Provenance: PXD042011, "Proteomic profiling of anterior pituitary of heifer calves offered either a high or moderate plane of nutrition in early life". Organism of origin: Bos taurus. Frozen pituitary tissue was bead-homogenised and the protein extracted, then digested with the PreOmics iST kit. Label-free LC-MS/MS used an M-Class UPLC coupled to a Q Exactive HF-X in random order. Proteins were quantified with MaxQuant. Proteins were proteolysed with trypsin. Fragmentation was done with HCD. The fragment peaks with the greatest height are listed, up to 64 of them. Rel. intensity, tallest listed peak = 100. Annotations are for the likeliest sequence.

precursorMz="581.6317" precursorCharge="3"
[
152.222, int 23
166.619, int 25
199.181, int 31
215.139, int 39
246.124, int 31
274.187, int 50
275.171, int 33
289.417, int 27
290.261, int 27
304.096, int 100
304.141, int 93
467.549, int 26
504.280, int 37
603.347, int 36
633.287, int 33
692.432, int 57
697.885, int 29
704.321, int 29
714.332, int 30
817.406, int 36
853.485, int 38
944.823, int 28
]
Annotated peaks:
- 275.171: y2
- 633.287: y5
- 704.321: y6
- 817.406: y7
- 714.332: b6
Matches: {"EQDDLLVLLADQDQK": 0.90}
Mods: none; Chemical formula: C74H123N19O29; Calculated mass: 1741.8734 Da; Precursor mass error: -0.1 ppm; Explained intensity: 19%; Source protein: General vesicular transport factor p115 (USO1, P41541); Residues whose order the peaks leave open: E1-L6, V7-L8, D11-D13, Q14-K15